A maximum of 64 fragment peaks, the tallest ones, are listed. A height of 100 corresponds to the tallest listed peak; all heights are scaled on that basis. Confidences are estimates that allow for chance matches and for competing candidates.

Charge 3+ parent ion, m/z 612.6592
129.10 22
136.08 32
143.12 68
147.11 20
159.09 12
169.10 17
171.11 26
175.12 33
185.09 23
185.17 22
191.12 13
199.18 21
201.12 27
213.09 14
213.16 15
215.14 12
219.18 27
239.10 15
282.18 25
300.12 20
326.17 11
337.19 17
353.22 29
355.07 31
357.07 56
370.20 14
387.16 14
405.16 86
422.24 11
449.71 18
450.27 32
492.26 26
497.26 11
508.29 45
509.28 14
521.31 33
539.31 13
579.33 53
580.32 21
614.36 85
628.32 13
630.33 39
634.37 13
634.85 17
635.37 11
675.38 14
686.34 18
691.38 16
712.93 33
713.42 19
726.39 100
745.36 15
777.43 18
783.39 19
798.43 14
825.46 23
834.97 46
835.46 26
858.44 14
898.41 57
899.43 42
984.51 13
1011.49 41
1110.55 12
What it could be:
1) FGVEH[Carbamidomethyl]GVDIVFASFVR, less likely
2) [Carbamidomethyl]-FGVEHGVDIVFASFVR, less likely
Observed mass: 1834.956 Da
Identified fragments (best match):
* 175.12 = y1
* 508.29 = y4
* 579.33 = y5
* 726.39 = y6
* 825.46 = y7
* 783.39 = b7
* 898.41 = b8
* 449.71 = b8++
* 1011.49 = b9
* 1110.55 = b10

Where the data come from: Material from Homo sapiens was analysed. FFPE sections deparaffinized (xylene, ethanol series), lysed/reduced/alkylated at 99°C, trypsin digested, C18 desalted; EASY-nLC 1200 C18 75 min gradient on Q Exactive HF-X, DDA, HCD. Experimental condition: material: kidney biopsy, formalin-fixed paraffin-embedded; clinical group: focal segmental glomerulosclerosis (children). Proteins were digested with trypsin. Note that fragmentation was by HCD.